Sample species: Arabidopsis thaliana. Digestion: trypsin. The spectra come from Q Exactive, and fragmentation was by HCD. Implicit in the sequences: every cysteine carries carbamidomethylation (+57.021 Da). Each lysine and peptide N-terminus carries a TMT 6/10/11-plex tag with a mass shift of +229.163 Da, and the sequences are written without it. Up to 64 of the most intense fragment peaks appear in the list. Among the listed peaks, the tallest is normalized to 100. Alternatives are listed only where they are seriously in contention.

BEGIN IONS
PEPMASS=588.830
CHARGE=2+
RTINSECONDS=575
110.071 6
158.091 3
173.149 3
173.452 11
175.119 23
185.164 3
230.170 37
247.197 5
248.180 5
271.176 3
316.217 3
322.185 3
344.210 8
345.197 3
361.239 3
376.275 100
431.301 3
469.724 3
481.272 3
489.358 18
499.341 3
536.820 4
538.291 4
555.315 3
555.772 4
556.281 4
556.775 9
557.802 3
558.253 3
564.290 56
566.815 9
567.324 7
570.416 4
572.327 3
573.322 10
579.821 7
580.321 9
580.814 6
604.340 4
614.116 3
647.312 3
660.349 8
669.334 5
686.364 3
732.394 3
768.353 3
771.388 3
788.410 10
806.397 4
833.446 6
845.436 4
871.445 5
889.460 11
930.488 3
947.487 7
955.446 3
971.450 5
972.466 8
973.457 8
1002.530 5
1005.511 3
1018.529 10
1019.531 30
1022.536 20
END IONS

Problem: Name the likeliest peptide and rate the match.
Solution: NTQSQTIR [confident]

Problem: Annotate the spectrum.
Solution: 175.119 = y1, 604.340 = y5, 732.394 = y6, 833.446 = y7, 344.210 = b1, 573.322 = b3, 660.349 = b4, 788.410 = b5, 889.460 = b6, 1002.530 = b7, 158.091 = y1-NH3, 271.176 = y2-NH3, 555.315 = b3-H2O, 771.388 = b5-NH3, 871.445 = b6-H2O, 316.217 = a1, 579.821 = parent-H2O 2+, 580.321 = parent-NH3 2+, 230.170 = whole tag

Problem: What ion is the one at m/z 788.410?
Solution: The signal at m/z 788.410 is annotated b5: the first 5 residues (NTQSQ), charge 1+.

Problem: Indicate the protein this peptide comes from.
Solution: Brefeldin A-inhibited guanine nucleotide-exchange protein 5 (BIG5, F4IXW2), residues 1099 to 1106; number of other genes with the same peptide: 4.

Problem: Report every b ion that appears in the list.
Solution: b1, b3, b4, b5, b6 and b7.